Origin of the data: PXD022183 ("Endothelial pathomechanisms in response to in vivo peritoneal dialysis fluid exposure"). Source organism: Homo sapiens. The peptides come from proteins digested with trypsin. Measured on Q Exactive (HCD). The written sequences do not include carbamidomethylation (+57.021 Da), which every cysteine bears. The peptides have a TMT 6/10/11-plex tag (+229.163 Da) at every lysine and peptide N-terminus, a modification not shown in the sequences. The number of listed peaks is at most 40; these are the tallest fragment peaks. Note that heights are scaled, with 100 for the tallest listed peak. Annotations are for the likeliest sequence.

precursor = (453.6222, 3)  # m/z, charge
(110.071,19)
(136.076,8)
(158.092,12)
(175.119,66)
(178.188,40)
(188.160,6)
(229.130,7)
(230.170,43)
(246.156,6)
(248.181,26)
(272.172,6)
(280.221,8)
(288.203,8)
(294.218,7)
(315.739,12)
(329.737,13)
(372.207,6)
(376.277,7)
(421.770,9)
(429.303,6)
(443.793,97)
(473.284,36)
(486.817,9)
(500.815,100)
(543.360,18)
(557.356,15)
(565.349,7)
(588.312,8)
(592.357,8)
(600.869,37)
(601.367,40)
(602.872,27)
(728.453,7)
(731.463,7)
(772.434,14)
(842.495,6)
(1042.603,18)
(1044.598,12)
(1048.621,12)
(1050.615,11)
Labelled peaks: 175.119 is y1 +R, 246.156 is y2 +A, 473.284 is y4 +NL, 588.312 is y5 +D, 772.434 is y7 +AL, 294.218 is b1^2 +K, 329.737 is b2^2 +A, 443.793 is b4^2 +LD, 500.815 is b5^2 +N, 557.356 is b6^2 +L, 158.092 is y1-NH3, 229.130 is y2-NH3, 230.170 is tag ion
Leading candidate: KALDNLAR (99%)
Mods: only the fixed ones
Chemical formula: C54[13C]8H109N15[15N]2O16
Theoretical neutral mass: 1357.8447 Da
Error: +0.0 ppm
Intensity explained: 53%
Bond coverage: 7 of 7
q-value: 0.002
Observed mass: 1357.845 Da
Order taken from the database: none